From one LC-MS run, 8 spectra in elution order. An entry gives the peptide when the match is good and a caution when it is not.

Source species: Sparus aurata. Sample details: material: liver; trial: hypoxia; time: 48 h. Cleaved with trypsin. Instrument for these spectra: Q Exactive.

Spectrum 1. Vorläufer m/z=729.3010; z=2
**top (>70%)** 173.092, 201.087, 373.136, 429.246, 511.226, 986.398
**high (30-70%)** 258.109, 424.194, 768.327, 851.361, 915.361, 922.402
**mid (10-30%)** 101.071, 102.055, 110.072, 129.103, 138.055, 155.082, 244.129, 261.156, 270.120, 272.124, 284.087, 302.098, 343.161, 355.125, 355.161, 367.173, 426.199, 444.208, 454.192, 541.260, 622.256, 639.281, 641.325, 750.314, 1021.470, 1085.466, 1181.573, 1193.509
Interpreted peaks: 270.120 = y2, 367.173 = y3, 424.194 = y4, 511.226 = y5, 639.281 = y6, 768.327 = y7, 915.361 = y8, 986.398 = y9, 1085.466 = y10, 201.087 = b2, 258.109 = b3, 373.136 = b4, 622.256 = y6-NH3, 750.314 = y7-H2O, 851.361 = y8-CH4SO, 922.402 = y9-CH4SO, 1021.470 = y10-CH4SO, 355.125 = b4-H2O, 454.192 = b5-H2O, 173.092 = a2, 155.082 = GP internal, 272.124 = GDV internal, 284.087 = EGD-H2O internal, 302.098 = EGD internal, 343.161 = GDVA internal, 101.071 = imm Q, 102.055 = imm E, 110.072 = imm H
Leading candidate: AEGDVAM[Oxidation]EQSGPHN
ID confidence: almost certain, 99%
Explained intensity: 79%
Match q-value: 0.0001
Order taken from the database: A1-E2, H13-N14

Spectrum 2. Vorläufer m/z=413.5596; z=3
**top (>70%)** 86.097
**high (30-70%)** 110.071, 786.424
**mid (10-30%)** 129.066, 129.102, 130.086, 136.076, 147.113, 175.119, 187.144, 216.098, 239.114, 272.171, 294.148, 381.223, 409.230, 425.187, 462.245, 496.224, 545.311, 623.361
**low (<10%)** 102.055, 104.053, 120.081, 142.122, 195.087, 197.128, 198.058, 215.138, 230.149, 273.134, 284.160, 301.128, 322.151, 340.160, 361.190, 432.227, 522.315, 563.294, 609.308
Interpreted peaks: 175.119 = y1, 272.171 = y2, 409.230 = y3, 522.315 = y4, 623.361 = y5, 786.424 = y6, 462.245 = y7(2+), 563.294 = y9(2+), 215.138 = b2, 197.128 = b2-H2O, 187.144 = a2, 239.114 = TH internal, 273.134 = HY-CO internal, 301.128 = HY internal, 322.151 = TTH-H2O internal, 340.160 = TTH internal, 86.097 = imm L/I, 110.071 = imm H, 136.076 = imm Y
Leading candidate: ITTHYTIHPR
ID confidence: almost certain, 99%
Explained intensity: 64%
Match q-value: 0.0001
Order taken from the database: none

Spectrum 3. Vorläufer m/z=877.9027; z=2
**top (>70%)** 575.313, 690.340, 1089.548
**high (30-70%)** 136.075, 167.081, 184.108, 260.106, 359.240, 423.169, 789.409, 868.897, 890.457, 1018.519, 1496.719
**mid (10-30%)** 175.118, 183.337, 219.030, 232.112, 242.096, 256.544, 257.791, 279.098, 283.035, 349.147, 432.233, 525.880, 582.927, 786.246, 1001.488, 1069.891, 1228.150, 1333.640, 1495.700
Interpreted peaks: 175.118 = y1, 359.240 = y3, 575.313 = y5, 690.340 = y6, 789.409 = y7, 890.457 = y8, 1018.519 = y9, 1089.548 = y10, 1495.700 = y13, 260.106 = b2, 423.169 = b3, 1001.488 = y9-NH3, 242.096 = b2-H2O, 232.112 = a2, 868.897 = prec-H2O(2+), 279.098 = YD internal, 136.075 = imm Y
Leading candidate: QMYDQAQTVDTDALR
ID confidence: almost certain, 99%
Explained intensity: 66%
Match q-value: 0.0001
Order taken from the database: Q1-M2, D4-Q5, T11-D12, A13-L14

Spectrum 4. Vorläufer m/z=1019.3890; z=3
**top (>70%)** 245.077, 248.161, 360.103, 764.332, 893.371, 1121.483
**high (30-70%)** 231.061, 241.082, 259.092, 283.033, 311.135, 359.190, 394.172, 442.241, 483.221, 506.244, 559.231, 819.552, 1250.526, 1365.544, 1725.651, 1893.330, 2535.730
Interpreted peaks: 248.161 = y2, 506.244 = y4, 764.332 = y6, 893.371 = y7, 1121.483 = y9, 1250.526 = y10, 1365.544 = y11, 559.231 = b5, 359.190 = y3-H2O, 241.082 = b2-NH3, 311.135 = b3-H2O, 231.061 = DD internal, 245.077 = DE internal, 259.092 = EE internal, 360.103 = DED internal
Leading candidate: EQATEADEDDEVDDEDEDLEEEEETK
ID confidence: highly likely, 90%
Explained intensity: 75%
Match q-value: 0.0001
Order taken from the database: E1-E5, A6-E15, D18-L19, T25-K26

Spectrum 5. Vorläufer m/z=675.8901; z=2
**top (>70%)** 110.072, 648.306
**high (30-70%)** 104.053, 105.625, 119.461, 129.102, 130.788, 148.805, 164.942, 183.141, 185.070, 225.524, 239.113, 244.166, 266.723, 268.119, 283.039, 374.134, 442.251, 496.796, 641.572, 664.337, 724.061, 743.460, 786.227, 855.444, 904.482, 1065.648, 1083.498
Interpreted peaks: 743.460 = y7, 239.113 = b2, 129.102 = y1-H2O, 110.072 = imm H
Leading candidate: THNAALILAEGLK
ID confidence: about even, 60%
Also possible: none of these [about even, 40%]

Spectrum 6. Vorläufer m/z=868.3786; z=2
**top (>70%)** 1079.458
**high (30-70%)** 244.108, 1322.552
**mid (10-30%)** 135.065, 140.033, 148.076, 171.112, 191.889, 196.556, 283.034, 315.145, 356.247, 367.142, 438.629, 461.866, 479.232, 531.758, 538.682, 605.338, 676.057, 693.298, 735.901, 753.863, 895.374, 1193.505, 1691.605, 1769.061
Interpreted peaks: 693.298 = y6, 895.374 = y8, 1079.458 = y10, 1193.505 = y11, 1322.552 = y12, 244.108 = b2, 315.145 = b3, 171.112 = AV internal
Leading candidate: GWAVENPSAMAC[Carbamidomethyl]AESR
ID confidence: highly likely, 90%
Explained intensity: 47%
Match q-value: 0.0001
Order taken from the database: G1-W2, P7-S8, A9-M10, A11-R16

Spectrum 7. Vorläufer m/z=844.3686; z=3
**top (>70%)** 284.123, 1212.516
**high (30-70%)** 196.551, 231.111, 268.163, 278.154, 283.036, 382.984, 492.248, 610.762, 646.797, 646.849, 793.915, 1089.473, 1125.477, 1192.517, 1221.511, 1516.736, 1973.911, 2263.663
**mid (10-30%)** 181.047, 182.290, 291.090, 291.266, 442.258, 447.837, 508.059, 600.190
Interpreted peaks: 278.154 = y2, 492.248 = y4, 1125.477 = y9, 1212.516 = y10, 284.123 = b3, 1089.473 = b9, 610.762 = b10(2+)
Leading candidate: PADYNGRWEMVSNENFEDVMK
ID confidence: highly likely, 90%
Explained intensity: 39%
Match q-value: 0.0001
Order taken from the database: P1-D3, Y4-E9, N13-E17, D18-V19, M20-K21

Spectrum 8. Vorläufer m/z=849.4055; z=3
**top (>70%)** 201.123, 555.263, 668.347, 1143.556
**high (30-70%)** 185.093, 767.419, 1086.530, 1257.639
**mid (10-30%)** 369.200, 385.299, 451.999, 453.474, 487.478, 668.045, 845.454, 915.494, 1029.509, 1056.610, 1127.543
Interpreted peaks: 369.200 = y3, 555.263 = y5, 668.347 = y6, 767.419 = y7, 1029.509 = y9, 1086.530 = y10, 1143.556 = y11, 201.123 = a2, 185.093 = PS internal
Leading candidate: DLPSIQDDMFQLGGDFVLGEHGR
ID confidence: highly likely, 90%
Explained intensity: 67%
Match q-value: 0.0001
Order taken from the database: D1-L12, D15-F16, G19-E20, H21-R23